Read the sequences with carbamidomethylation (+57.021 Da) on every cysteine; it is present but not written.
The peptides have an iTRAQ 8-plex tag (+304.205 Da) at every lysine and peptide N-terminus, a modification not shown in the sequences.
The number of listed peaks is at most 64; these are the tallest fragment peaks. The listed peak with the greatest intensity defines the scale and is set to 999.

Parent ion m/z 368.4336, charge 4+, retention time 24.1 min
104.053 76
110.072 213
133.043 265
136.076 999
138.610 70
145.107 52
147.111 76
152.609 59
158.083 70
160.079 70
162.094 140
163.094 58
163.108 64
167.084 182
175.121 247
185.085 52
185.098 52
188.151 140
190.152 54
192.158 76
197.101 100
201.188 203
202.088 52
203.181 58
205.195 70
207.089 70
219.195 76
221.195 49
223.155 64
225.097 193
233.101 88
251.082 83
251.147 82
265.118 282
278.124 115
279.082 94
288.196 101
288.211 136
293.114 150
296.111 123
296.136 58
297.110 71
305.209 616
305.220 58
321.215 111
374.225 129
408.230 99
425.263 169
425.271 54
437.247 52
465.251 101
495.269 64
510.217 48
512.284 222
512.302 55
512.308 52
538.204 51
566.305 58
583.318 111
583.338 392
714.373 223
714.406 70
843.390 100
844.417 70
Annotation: 104.053 is immonium M, 110.072 is immonium H, 136.076 is immonium Y, 175.121 is y1, 288.211 is y2, 408.230 is y3-NH3, 425.263 is y3, 437.247 is a1, 465.251 is b1, 495.269 is y4-NH3, 512.302 is y4, 566.305 is y5-NH3, 583.338 is y5, 714.373 is y6
Proposed peptide: CYEMASHLR - 99%
Modified residues: only the fixed ones
Elemental formula: C55[13C]7H99N18[15N]O18S2
Precursor mass error: -0.6 ppm
Share of listed intensity explained: 35%
Bonds covered: 7 of 8
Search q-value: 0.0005
Protein's organism: Felis catus
Observed mass: 1469.705 Da
Order taken from the database: Y2-E3

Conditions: The analysed material came from Felis catus. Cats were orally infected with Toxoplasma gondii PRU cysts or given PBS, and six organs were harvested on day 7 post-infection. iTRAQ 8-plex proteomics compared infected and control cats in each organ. Sample conditions: time: 7 days post-infection. Digestion protease: trypsin. Spectra from TripleTOF 5600.